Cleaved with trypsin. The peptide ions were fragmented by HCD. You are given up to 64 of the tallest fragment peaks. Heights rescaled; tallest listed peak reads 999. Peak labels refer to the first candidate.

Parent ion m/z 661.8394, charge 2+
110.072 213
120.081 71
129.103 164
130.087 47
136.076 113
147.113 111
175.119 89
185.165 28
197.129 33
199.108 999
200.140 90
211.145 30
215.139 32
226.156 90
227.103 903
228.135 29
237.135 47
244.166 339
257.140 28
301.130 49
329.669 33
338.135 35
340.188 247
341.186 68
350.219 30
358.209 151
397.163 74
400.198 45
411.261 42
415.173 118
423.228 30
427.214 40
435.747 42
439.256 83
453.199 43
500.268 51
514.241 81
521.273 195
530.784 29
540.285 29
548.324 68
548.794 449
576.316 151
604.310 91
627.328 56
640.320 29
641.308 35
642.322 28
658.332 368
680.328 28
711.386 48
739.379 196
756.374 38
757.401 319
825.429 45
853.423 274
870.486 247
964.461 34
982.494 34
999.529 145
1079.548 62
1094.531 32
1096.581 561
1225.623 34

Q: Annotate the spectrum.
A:
m/z 110.072: immonium H
m/z 129.103: y1-H2O
m/z 130.087: y1-NH3
m/z 136.076: immonium Y
m/z 147.113: y1
m/z 199.108: a2
m/z 226.156: y2-H2O
m/z 227.103: b2
m/z 237.135: internal VH
m/z 244.166: y2
m/z 301.130: internal HY
m/z 329.669: y5++
m/z 340.188: internal PEI
m/z 341.186: y3-NH3
m/z 350.219: internal IVH
m/z 358.209: y3
m/z 400.198: internal VHY
m/z 415.173: internal HYN
m/z 435.747: y7++
m/z 439.256: internal PEIV
m/z 453.199: b4
m/z 500.268: y8++
m/z 514.241: internal VHYN
m/z 521.273: y4
m/z 540.285: y9-NH3++
m/z 548.794: y9++
m/z 576.316: internal PEIVH
m/z 604.310: y10-H2O++
m/z 641.308: y5-NH3
m/z 658.332: y5
m/z 739.379: internal PEIVHY
m/z 757.401: y6
m/z 870.486: y7
m/z 982.494: y8-NH3
m/z 999.529: y8
m/z 1079.548: y9-NH3
m/z 1096.581: y9
m/z 1225.623: y10

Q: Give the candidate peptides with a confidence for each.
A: {"PEPEIVHYNPK": 0.85, "PEPELVHYNPK": 0.15}

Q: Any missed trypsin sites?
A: Missed sites: 0.

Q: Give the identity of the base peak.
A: Peak at m/z 199.108, assigned a2: the first 2 residues (PE), charge 1+, minus CO.

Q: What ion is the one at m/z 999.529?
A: The peak at m/z 999.529 is assigned to y8, which represents the last 8 residues (EIVHYNPK), charge 1+.

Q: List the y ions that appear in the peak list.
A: y1, y2, y3, y4, y5, y6, y7, y8, y9 and y10.